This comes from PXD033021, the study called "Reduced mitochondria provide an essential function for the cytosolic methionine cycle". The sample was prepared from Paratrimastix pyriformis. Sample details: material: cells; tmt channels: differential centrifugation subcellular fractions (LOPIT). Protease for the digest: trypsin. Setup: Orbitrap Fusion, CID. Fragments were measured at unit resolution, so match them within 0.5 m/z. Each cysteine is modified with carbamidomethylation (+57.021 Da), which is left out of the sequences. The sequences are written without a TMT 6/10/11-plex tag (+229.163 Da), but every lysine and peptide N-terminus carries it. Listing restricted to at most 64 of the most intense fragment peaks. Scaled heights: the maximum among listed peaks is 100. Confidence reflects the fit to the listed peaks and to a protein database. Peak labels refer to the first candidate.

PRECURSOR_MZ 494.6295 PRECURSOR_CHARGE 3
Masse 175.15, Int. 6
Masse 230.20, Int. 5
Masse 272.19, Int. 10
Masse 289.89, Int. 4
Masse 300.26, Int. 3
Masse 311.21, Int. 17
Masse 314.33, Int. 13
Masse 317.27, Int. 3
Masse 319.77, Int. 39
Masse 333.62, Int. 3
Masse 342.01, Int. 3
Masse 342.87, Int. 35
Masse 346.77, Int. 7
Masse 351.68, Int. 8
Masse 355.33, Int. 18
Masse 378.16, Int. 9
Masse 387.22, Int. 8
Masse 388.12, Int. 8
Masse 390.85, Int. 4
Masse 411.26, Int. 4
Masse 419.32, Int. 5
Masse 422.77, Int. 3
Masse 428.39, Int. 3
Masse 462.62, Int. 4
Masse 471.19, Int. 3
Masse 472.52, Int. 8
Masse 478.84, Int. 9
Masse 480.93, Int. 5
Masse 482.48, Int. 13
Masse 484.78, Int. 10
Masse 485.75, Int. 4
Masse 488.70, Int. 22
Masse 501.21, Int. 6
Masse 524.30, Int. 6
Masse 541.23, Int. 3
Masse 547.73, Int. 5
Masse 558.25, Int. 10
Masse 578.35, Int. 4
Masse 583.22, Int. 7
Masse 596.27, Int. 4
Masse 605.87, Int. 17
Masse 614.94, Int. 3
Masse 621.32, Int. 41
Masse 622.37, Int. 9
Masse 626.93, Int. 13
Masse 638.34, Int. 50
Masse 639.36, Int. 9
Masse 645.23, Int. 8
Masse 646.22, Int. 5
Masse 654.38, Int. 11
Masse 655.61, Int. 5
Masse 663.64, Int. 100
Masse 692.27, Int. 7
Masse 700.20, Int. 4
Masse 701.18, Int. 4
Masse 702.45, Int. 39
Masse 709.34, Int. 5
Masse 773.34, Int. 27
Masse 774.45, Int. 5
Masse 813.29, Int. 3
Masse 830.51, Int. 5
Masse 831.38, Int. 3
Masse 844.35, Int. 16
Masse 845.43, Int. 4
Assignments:
- 175.15: y1
- 272.19: y2
- 541.23: y4
- 638.34: y5
- 319.77: y5^2
- 709.34: y6
- 355.33: y6^2
- 390.85: y7^2
- 419.32: y8^2
- 547.73: y11^2
- 583.22: y12^2
- 317.27: b1
- 501.21: b3
- 558.25: b4
- 702.45: b6
- 351.68: b6^2
- 773.34: b7
- 387.22: b7^2
- 844.35: b8
- 422.77: b8^2
- 471.19: b9^2
- 605.87: b11^2
- 654.38: b12^2
- 524.30: y4-NH3
- 621.32: y5-NH3
- 342.87: b6-H2O^2
- 378.16: b7-H2O^2
- 488.70: precursor-H2O^3
- 622.37: y5-NH3 isotope
- 639.36: y5 isotope
- 774.45: b7 isotope
- 845.43: b8 isotope
ID: SALGSGAAPIRPR (confidence 0.99)
PTMs: only the fixed ones | Calculated mass: 1480.8677 Da | Mass error: -0.7 ppm | Intensity explained: 60% | Observed mass: 1480.867 Da